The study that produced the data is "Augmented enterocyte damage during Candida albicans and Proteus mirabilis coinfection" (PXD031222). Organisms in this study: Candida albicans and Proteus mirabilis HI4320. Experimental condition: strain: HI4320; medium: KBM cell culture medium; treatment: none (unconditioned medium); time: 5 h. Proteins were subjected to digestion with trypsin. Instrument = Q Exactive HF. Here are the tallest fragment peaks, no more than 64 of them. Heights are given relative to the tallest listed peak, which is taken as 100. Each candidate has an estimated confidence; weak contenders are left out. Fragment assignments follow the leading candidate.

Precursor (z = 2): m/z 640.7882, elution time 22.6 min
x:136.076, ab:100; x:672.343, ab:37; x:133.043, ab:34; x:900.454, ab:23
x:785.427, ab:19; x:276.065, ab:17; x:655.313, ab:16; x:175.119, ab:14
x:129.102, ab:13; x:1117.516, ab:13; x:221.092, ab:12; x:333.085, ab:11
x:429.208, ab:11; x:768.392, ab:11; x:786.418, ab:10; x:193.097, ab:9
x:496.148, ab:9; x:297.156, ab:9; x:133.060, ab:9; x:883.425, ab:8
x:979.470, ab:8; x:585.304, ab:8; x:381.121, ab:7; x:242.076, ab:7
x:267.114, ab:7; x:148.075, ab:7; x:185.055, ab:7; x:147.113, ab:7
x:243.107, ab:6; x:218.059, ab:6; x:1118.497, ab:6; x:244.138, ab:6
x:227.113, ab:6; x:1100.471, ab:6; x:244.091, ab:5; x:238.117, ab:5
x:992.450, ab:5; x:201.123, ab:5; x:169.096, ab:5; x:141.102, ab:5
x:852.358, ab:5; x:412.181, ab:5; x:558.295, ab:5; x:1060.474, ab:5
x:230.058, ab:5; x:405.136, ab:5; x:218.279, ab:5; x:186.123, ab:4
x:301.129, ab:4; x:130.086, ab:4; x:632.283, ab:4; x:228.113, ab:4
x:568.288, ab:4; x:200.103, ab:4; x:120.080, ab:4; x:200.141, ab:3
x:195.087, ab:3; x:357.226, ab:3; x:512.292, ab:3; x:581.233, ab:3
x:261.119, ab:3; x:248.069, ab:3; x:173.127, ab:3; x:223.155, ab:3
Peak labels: y1 +N at 133.060, y2 +Q at 261.119, y4 +PA at 429.208, y5 +R at 585.304, y6 +S at 672.343, y7 +I at 785.427, y8 +D at 900.454, y9 +C(+57.02) at 1060.474, y10 +G at 1117.516, b2 +YG at 221.092, b3 +C(+57.02) at 381.121, b4 +D at 496.148, b7 +ISR at 852.358, y2-18 at 243.107, y2-17 at 244.091, y4-17 at 412.181, y5-17 at 568.288, y6-17 at 655.313, y7-17 at 768.392, y8-17 at 883.425, y10-17 at 1100.471, a2 at 193.097, precursor-17^2 at 632.283, int. PA-28 at 141.102, int. PA at 169.096, int. IS-28 at 173.127, int. AQ at 200.103, int. IS at 201.123, int. GC(+57.02) at 218.059, int. SR at 244.138, int. C(+57.02)D-28 at 248.069, int. C(+57.02)D at 276.065, int. PAQ at 297.156, int. GC(+57.02)D at 333.085, int. ISR at 357.226, immonium C(cam) at 133.043, immonium Y at 136.076
Possible sequences: {"YGC(+57.02)DISRPAQN": "99%"}
Precursor error: +0.2 ppm | Bond coverage: 9 of 10 | Protein: Formate acetyltransferase (pflB, B4EV98) | Residues: 241-251 | Taxon: Proteus mirabilis | Observed mass: 1279.562 Da | Specificity: one end was not made by the enzyme | Order not fixed by the main ion series: P8-A9